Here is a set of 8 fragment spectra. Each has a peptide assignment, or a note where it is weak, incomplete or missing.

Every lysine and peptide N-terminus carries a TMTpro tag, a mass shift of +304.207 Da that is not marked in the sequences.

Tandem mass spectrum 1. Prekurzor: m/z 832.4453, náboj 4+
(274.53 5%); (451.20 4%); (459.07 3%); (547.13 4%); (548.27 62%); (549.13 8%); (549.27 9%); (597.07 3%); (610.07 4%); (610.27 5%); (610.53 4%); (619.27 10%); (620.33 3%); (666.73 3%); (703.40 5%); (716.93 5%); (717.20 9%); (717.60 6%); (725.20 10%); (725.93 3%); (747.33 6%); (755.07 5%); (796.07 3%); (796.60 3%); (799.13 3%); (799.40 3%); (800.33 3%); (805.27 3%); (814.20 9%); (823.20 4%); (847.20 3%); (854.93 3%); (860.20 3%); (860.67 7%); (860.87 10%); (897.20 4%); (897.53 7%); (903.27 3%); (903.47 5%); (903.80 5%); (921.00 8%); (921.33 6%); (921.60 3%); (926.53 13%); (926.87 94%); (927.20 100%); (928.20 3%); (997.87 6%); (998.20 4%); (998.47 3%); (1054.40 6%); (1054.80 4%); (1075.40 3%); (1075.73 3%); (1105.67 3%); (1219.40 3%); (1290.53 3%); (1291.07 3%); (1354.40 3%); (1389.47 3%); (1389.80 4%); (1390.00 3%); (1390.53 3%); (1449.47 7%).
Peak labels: 451.20 y1 +K, 548.27 y2 +P, 619.27 y3 +A, 747.33 y4 +Q, 997.87 y13^2+, 1054.40 y14^2+ +L, 847.20 b5, 1219.40 b9, 1389.47 b11 +LG, 1290.53 b19^2+, 549.13 y2 iso1, 620.33 y3 iso1
Possible peptides:
#1 DDPSQSAN[Deamidated]VLGEAQKLN[Deamidated]DSQAPK 0.45
#2 DDPSQSAN[Deamidated]VLGEAQ[Deamidated]KLNDSQAPK 0.15
#3 DDPSQ[Deamidated]SANVLGEAQKLN[Deamidated]DSQAPK 0.10
#4 DDPSQSAN[Deamidated]VLGEAQKLNDSQAPK via the M+1 peak 0.05
#5 none of these 0.25

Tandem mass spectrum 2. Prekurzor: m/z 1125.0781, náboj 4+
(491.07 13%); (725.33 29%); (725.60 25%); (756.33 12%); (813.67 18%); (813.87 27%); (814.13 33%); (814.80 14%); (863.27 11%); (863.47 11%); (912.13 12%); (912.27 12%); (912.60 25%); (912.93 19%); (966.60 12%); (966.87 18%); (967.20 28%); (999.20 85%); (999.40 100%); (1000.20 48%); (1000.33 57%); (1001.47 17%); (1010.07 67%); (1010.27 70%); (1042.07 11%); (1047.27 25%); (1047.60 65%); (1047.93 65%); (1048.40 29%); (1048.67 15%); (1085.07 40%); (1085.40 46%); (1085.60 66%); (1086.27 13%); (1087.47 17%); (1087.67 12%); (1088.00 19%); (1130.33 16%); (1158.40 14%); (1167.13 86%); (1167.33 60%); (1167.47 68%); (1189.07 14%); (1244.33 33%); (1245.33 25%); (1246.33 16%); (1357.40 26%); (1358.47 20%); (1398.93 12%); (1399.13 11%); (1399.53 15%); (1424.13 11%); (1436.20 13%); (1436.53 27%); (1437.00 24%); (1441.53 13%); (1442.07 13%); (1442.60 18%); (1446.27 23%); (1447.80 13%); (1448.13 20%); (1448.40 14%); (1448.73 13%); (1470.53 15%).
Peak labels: 999.40 y8, 1130.33 y9 +M, 1244.33 y10 +N, 1357.40 y11 +L, 1470.53 y12 +I, 1436.53 y21^2+, 491.07 b2 +AD, 756.33 b8^2+, 814.13 b9^2+ +N[Deamidated], 1087.47 b11^2+ +KD, 863.47 b15^3+, 912.60 b16^3+ +F, 966.87 b17^3+ +Y, 1010.07 b18^3+ +E, 1047.60 b19^3+ +I, 1085.40 b20^3+ +L, 1167.13 b22^3+ +NM, 1399.13 b28^3+, 1245.33 y10 iso1, 1358.47 y11 iso1
Possible peptides:
#1 ADAQQNKFN[Deamidated]KDQQSAFYEILNMPNLNEEQR 0.45
#2 ADAQQN[Deamidated]KFNKDQQSAFYEILNMPNLNEEQR 0.10
#3 ADAQQNKFNKDQQSAFYEILN[Deamidated]MPNLNEEQR 0.05
#4 ADAQQ[Deamidated]NKFNKDQQSAFYEILNMPNLNEEQR 0.05
#5 none of these 0.35
Same sequence; the site is what is uncertain.

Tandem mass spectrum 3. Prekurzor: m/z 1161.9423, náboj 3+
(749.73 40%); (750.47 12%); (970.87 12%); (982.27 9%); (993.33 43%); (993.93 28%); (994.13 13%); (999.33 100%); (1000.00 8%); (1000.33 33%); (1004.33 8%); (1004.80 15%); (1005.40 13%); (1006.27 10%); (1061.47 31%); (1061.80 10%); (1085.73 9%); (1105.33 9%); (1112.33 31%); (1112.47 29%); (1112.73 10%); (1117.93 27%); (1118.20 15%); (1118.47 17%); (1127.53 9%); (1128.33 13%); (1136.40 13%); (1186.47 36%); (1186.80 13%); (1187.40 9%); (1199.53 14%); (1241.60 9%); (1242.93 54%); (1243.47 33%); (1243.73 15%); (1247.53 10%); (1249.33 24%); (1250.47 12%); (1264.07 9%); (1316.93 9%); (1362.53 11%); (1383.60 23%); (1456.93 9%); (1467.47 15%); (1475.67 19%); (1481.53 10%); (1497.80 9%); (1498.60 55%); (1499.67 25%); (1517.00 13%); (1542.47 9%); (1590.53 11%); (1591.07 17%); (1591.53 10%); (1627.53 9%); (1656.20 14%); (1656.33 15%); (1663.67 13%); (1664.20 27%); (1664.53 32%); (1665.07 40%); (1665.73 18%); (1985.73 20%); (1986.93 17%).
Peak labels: 999.33 y8, 1112.33 y9 +L, 1249.33 y10 +H, 1362.53 y11 +L, 1475.67 y12 +I, 1985.73 y16, 993.33 y16^2+, 1517.00 y22^2+, 1127.53 b4, 1383.60 b6 +QQ, 1498.60 b7 +N[Deamidated], 749.73 b7^2+, 1004.80 b11^2+, 1061.47 b12^2+ +I, 1117.93 b13^2+ +L, 1186.47 b14^2+ +H, 1242.93 b15^2+ +L, 1591.07 b21^2+, 982.27 y8-17, 1481.53 b7-17, 1250.47 y10 iso1, 1499.67 b7 iso1
Possible peptides:
#1 FNKEQQN[Deamidated]AFYEILHLPNLNEEQR 0.95

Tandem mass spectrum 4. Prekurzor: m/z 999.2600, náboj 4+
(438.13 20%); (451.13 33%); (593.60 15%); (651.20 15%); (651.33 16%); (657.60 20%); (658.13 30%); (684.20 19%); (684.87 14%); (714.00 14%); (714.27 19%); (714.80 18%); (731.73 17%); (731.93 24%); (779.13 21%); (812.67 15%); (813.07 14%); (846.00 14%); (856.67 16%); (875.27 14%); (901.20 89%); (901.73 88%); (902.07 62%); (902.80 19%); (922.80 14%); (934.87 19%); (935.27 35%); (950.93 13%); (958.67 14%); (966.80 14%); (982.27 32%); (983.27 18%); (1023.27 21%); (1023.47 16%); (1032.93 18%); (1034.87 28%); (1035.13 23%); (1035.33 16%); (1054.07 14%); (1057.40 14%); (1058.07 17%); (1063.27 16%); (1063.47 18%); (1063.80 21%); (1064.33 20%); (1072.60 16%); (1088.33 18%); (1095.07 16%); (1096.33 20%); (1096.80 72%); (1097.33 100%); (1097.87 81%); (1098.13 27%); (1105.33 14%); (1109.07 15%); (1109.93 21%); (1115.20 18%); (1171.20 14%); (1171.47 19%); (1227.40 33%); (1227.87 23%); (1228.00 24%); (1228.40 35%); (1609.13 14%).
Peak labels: 451.13 y1 +K, 651.33 y3 +SL, 779.13 y4 +Q, 1096.33 y7 +GFI, 684.20 y9^2+ +RN[Deamidated], 935.27 y13^2+, 1097.33 y16^2+ +PNL, 731.73 y16^3+, 1227.40 y18^2+ +NM[Oxidation], 1064.33 y24^3+, 875.27 b5, 901.20 b12^2+, 1063.47 b15^2+ +PNL
Possible peptides:
#1 EQQNAFYEILNM[Oxidation]PNLN[Deamidated]EEQRN[Deamidated]GFIQSLK 0.30
#2 EQQNAFYEILNM[Oxidation]PNLNEEQ[Deamidated]RN[Deamidated]GFIQSLK 0.10
#3 EQQNAFYEILNM[Oxidation]PN[Deamidated]LNEEQRN[Deamidated]GFIQSLK 0.10
#4 EQQN[Deamidated]AFYEILNM[Oxidation]PNLNEEQRN[Deamidated]GFIQSLK 0.05
#5 none of these 0.45
Same sequence; the site is what is uncertain.

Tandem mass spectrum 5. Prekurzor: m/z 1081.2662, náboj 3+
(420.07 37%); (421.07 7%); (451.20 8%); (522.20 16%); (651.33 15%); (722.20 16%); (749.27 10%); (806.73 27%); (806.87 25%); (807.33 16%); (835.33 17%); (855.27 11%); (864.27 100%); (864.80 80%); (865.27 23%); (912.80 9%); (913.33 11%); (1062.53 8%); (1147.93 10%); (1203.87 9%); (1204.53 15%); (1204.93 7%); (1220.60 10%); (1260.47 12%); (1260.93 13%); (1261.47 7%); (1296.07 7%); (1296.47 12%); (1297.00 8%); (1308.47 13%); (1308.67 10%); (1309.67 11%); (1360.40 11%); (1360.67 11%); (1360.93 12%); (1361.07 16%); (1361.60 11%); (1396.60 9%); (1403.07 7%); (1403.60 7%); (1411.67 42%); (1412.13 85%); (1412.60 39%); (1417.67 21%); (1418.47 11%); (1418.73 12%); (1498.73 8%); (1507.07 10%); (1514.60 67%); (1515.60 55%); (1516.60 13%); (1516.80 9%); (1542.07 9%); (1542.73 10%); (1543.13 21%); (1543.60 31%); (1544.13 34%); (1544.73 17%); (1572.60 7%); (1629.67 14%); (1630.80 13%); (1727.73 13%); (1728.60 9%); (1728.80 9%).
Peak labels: 451.20 y1 +K, 522.20 y2 +A, 651.33 y3 +E, 722.20 y4 +A, 835.33 y5 +L, 1062.53 y7 +NL, 1220.60 y9 +SA, 1412.13 y21^2+, 864.27 b5, 912.80 b11^2+, 1147.93 b16^2+, 1204.53 b17^2+ +L, 1260.93 b18^2+ +L, 1296.47 b19^2+ +A, 1361.07 b20^2+ +E, 1396.60 b21^2+ +A, 1498.73 y12-17, 1727.73 y14-18, 1403.07 y21-18^2+, 749.27 y12-18^2+ or b8^2+, 806.73 y13-18^2+ or b9^2+, 1728.60 y14-18 iso1
Possible peptides:
#1 NGFIQSLKDDPSQ[Ammonia-loss]SANLLAEAK 0.55
#2 NGFIQSLKDDPSQSAN[Ammonia-loss]LLAEAK 0.15
#3 none of these 0.30
Same sequence; the site is what is uncertain.

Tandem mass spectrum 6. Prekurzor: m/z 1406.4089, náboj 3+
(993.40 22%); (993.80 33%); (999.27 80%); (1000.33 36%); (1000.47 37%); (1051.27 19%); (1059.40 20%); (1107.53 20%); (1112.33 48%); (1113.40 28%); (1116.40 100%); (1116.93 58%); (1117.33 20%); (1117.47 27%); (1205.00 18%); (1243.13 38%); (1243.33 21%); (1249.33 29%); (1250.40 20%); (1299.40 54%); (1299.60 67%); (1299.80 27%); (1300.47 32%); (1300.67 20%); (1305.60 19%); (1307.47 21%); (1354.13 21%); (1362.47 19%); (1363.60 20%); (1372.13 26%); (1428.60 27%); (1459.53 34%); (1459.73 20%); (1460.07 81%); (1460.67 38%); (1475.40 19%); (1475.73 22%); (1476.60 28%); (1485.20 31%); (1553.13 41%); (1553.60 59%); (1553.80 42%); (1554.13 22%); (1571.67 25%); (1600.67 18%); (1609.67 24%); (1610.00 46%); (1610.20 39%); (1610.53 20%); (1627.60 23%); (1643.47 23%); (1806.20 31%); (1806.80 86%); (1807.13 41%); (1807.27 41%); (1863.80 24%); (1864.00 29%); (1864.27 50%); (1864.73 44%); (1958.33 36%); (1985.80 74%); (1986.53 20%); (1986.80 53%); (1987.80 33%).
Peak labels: 999.27 y8, 1112.33 y9 +L, 1249.33 y10 +H, 1362.47 y11 +L, 1985.80 y16, 993.80 y16^2+, 1051.27 y17^2+ +N[Deamidated], 1243.33 y20^2+ +EQQ, 1460.07 y21^2+ +K, 1806.80 y24^2+ +KFN[Deamidated], 1205.00 y24^3+, 1864.27 y25^2+ +N, 1299.60 b6, 1059.40 b10^2+, 1116.40 b11^2+ +N[Deamidated], 1307.47 b14^2+ +AFY, 1372.13 b15^2+ +E, 1428.60 b16^2+ +I, 1485.20 b17^2+ +L, 1553.60 b18^2+ +H, 1610.00 b19^2+ +L, 1958.33 b25^2+, 1305.60 b25^3+, 1600.67 b19-18^2+, 1475.73 y12 or b17-18^2+, 1000.33 y8 iso1, 1113.40 y9 iso1, 1250.40 y10 iso1
Possible peptides:
#1 ADNKFN[Deamidated]KEQQN[Deamidated]AFYEILHLPNLNEEQR 0.60
#2 ADN[Deamidated]KFNKEQQN[Deamidated]AFYEILHLPNLNEEQR 0.10
#3 ADNKFN[Deamidated]KEQQ[Deamidated]NAFYEILHLPNLNEEQR 0.05
#4 ADNKFN[Deamidated]KEQ[Deamidated]QNAFYEILHLPNLNEEQR 0.05
#5 none of these 0.20
Same sequence; the site is what is uncertain.

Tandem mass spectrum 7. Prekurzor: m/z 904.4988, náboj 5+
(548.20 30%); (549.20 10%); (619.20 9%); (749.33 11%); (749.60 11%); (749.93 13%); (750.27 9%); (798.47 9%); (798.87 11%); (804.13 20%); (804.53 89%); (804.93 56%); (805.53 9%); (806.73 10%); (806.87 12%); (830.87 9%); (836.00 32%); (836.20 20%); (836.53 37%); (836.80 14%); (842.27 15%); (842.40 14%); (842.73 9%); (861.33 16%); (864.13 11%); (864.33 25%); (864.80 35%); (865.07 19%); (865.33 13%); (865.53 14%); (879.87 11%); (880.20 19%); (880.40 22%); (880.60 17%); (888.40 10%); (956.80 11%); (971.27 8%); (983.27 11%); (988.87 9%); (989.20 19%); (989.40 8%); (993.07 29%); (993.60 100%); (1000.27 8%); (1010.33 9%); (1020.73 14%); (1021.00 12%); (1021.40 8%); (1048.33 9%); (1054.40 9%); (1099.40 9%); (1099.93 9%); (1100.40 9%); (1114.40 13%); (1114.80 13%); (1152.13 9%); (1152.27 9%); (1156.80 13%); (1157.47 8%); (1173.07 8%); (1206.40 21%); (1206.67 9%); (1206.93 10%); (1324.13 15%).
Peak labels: 548.20 y2 +PK, 619.20 y3 +A, 804.93 y9^2+, 749.33 b8^2+, 806.87 b9^2+ +D, 864.80 b10^2+ +D, 1099.40 b15^2+, 1156.80 b16^2+ +N, 549.20 y2 iso1
Possible peptides:
#1 N[Deamidated]GFIQSLKDDPSQSANVLGEAQKLNDSQAPK via the M+1 peak 0.85
#2 none of these 0.15

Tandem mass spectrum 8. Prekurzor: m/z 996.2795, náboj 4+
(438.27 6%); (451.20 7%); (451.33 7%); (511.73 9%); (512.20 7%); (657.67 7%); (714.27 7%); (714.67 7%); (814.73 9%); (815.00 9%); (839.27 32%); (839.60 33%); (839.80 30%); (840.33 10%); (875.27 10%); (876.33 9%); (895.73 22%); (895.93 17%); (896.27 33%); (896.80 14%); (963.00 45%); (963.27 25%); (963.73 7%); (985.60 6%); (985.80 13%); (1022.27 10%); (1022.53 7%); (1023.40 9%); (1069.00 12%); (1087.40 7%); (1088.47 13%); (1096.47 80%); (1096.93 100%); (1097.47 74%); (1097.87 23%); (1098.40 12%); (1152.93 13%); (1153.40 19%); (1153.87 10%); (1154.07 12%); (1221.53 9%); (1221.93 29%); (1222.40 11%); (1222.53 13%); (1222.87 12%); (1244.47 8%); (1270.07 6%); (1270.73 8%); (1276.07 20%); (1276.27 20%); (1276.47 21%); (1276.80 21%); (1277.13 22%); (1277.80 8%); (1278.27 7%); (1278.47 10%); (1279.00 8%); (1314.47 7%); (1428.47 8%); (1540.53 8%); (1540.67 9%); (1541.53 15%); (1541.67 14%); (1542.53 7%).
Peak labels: 451.20 y1 +K, 1096.93 y16^2+, 1153.40 y17^2+ +L, 1221.93 y18^2+ +H, 815.00 y18^3+, 1278.47 y19^2+ +L, 875.27 b5, 1022.53 b6 +F, 1314.47 b8 +YE, 1540.67 b10 +IL, 839.60 b11^2+ +H, 896.27 b12^2+ +L, 1244.47 b18^2+
Possible peptides:
#1 EQQNAFYEILHLPNLNEEQRNGFIQ[Deamidated]SLK 0.40
#2 EQQNAFYEILHLPNLNEEQRN[Deamidated]GFIQSLK 0.25
#3 EQQNAFYEILHLPN[Deamidated]LNEEQRNGFIQSLK 0.05
#4 EQQNAFYEILHLPNLN[Deamidated]EEQRNGFIQSLK 0.05
#5 none of these 0.25
Same sequence; the site is what is uncertain.

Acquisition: Sample origin: Homo sapiens. Dual cross-linking (DSG, formaldehyde), feeder depletion, nuclear chromatin sonication, anti-PCGF3+5 immunoprecipitation, on-bead trypsin digestion, TMT 16-plex labelling (qPLEX-RIME), Orbitrap Fusion Lumos LC-MS/MS; processed in Proteome Discoverer. Experimental condition: material: pluripotent stem cell chromatin; extract: anti-PCGF3+5 chromatin immunoprecipitation (RIME). Peptides were generated by digestion with trypsin. Spectra from Orbitrap Fusion Lumos, fragmentation method CID. The fragment scans are low resolution (about ±0.5 m/z).